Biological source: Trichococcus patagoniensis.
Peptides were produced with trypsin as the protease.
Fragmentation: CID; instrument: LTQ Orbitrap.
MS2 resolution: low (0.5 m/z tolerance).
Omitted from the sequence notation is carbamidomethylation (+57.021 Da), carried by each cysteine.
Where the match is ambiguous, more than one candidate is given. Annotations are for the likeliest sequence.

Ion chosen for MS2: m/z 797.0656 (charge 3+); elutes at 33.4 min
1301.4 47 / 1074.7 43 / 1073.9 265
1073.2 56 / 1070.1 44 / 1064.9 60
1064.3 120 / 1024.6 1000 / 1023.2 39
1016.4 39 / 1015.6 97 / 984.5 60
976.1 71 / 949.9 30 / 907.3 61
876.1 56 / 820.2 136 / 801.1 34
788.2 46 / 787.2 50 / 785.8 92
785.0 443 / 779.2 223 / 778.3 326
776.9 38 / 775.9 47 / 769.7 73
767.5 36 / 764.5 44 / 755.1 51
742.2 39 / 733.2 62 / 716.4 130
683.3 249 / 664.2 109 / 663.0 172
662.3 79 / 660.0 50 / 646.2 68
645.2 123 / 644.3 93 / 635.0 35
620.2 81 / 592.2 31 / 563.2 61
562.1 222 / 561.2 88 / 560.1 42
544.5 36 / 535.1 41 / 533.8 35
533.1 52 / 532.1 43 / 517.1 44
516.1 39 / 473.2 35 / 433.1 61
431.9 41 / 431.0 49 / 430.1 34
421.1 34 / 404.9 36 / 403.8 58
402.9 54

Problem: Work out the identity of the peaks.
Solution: {"473.2": "y(4)", "620.2": "y(5) +M[+15.9949]", "820.2": "y(7) +SI", "907.3": "y(8) +S", "1024.6": "y(17)^2+", "683.3": "y(17)^3+", "716.4": "y(18)^3+ +V", "785.0": "b(13)^2+", "421.1": "b(4)-H2O", "1064.3": "b(18)-H2O^2+", "1073.9": "y(18)^2+ or b(18)^2+"}

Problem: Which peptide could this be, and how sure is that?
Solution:
* EIVPSLM[+15.9949]EKFEYSSIM[+15.9949]QTPK, 99%

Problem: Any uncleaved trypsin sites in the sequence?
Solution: 1, located after K9.